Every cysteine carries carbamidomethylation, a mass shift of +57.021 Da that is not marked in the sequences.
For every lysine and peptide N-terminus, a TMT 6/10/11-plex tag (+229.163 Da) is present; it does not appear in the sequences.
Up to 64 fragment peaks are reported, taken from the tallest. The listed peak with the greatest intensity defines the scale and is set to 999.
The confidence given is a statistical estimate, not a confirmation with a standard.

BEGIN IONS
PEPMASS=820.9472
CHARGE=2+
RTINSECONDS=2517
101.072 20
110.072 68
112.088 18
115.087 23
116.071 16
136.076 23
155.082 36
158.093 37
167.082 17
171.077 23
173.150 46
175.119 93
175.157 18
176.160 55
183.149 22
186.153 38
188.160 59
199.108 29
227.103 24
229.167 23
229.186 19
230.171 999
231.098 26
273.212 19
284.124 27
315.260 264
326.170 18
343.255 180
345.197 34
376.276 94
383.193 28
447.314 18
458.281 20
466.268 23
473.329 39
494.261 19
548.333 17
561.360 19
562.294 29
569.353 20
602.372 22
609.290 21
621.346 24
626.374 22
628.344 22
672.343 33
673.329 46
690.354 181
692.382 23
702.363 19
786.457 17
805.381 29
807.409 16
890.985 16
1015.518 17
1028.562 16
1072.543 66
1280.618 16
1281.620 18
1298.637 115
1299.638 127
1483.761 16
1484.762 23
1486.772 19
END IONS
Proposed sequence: IPEGPIDQGTATGR
Match confidence: 99%
Calculated mass: 1639.8732 Da
Error: +4.0 ppm
Bonds covered: 7 of 13
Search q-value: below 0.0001
From protein: Alpha-(1,6)-fucosyltransferase (Fut8, Q9WTS2)
Residues: 69-82
Species: Mus musculus
Order not shown by the fragments: P2-E3, P5-I6, G9-G13
Matched peaks: 230.171 -> tag ion, 315.260 -> a1, 690.354 -> y7, 343.255 -> b1, 1299.638 -> y13 isotope, 1298.637 -> y13, 175.119 -> y1, 1072.543 -> y11, 673.329 -> y7-NH3, 158.093 -> y1-NH3, 672.343 -> y7-H2O, 562.294 -> y6, 805.381 -> y8, 383.193 -> internal-GPID, 284.124 -> internal-PEG, 626.374 -> b4, 609.290 -> internal-PEGPID, 569.353 -> b3, 101.072 -> imm. Q, 494.261 -> internal-PEGPI, 1281.620 -> y13-NH3, 112.088 -> imm. R-NH3, 326.170 -> internal-PID, 1015.518 -> y10, 1280.618 -> y13-H2O

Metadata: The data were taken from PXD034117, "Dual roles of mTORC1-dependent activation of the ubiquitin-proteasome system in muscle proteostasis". Biological source: Mus musculus. Sample details: material: skeletal muscle. Protease for the digest: trypsin. The instrument was Q Exactive HF.